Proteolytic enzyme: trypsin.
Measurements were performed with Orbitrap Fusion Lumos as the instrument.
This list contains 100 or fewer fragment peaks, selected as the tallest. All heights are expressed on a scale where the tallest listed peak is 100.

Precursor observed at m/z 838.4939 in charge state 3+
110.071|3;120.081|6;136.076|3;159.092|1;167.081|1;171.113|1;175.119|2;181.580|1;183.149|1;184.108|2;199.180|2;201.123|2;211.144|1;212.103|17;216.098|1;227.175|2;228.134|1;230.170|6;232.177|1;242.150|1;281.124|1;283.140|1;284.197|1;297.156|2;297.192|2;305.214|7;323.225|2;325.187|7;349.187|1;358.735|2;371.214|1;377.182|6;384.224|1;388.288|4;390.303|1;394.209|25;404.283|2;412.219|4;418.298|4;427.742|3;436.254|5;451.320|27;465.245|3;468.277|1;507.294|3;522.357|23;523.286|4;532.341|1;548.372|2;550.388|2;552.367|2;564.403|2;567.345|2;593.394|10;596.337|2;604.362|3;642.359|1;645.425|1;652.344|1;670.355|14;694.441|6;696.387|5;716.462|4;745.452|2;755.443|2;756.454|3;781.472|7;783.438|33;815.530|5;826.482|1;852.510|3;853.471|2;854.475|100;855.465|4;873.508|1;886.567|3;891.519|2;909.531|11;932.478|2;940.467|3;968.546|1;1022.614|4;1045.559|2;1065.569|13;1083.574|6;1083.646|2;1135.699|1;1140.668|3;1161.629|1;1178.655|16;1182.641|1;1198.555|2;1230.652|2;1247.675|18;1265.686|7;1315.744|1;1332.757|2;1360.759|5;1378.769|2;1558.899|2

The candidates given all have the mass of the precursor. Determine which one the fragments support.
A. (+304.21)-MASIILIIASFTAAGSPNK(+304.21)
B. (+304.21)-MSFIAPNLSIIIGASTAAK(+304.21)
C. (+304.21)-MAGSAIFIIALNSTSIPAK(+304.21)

(+304.21)-MSFIAPNLSIIIGASTAAK(+304.21), labeled B.

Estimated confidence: near certain, 99%
Peak identities:
- b5+, 854.475
- b4+, 783.438
- y1+, 451.320
- y2+, 522.357
- b9-H2O+, 1247.675
- int(PN), 212.103
- b8+, 1178.655
- b3+, 670.355
- b7+, 1065.569
- y7+, 909.531
- y3+, 593.394
- y5+, 781.472
- int(PNL), 325.187
- b9+, 1265.686
- whole tag, 305.214
- y4+, 694.441
- F immonium, 120.081
- b1+, 436.254
- b10-H2O+, 1360.759
- int(PNLS), 412.219
- y8+, 1022.614
- b2+, 523.286
- y6+, 852.510
- int(II-CO), 199.180
- int(LS), 201.123
- int(PN-CO), 184.108
- int(II), 227.175
- a4+, 755.443
- b10+, 1378.769
- y7-H2O+, 891.519
- y9+, 1135.699
- int(APN), 283.140
- a3+, 642.359
- int(IGA), 242.150
- b3-H2O+, 652.344
- int(IIG), 284.197
- b8-NH3+, 1161.629
- a5+, 826.482
- int(IG), 171.113
- int(NL), 228.134
- int(GAS), 216.098